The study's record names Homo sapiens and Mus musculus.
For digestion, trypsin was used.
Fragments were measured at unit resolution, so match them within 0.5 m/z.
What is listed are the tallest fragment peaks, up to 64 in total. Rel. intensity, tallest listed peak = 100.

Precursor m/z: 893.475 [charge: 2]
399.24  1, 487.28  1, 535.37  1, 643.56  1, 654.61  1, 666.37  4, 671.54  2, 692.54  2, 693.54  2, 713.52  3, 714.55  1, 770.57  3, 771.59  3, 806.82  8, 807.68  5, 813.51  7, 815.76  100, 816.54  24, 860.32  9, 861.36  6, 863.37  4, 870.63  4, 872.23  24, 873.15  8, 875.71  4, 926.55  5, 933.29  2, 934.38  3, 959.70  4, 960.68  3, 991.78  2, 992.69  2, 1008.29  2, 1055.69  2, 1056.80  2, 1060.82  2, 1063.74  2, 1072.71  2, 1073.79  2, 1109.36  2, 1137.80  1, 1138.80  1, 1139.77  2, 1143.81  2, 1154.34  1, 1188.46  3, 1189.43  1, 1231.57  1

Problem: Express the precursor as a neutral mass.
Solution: Neutral mass = 2 × (m/z − 1.00728) = 1784.935 Da.

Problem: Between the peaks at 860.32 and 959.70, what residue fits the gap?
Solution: The gap amounts to 99.38; the matching residue is valine (V) at residue mass 99.07.

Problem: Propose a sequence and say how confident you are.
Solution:
- (carb)-IPFNQALVFSNLHSR [0.90]

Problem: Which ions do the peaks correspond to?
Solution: 815.76 is y14++, 860.32 is y7, 806.82 is b14++ or y14-H2O++, 861.36 is y7 isotope, 926.55 is b8, 959.70 is y8, 960.68 is y8 isotope, 713.52 is y6, 1072.71 is y9